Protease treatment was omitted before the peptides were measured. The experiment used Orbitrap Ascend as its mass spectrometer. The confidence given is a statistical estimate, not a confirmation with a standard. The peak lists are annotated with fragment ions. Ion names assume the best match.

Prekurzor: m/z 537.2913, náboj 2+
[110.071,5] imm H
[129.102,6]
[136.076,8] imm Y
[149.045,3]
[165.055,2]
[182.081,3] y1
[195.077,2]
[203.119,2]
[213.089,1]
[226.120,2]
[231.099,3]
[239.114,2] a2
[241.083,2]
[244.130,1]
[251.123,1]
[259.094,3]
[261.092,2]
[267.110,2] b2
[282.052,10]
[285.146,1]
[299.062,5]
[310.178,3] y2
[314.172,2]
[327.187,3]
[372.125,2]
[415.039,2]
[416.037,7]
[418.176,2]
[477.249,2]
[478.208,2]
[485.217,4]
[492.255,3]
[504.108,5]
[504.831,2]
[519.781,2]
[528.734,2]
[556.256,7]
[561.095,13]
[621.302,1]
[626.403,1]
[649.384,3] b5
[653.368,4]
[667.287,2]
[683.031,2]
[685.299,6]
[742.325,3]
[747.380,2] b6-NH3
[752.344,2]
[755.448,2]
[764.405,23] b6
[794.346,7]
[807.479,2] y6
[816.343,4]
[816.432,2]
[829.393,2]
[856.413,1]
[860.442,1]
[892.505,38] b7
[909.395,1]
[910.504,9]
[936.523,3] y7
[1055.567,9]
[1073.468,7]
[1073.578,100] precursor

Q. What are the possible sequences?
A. HERIIDKY
Posterior probability: 98%
Apparently also in the isolation window: EEMEAYRM[+15.9949], charge 2, m/z 537.72; its peaks: b2 259.094, y3 485.217, y4 556.256, y5 685.299, y6 816.343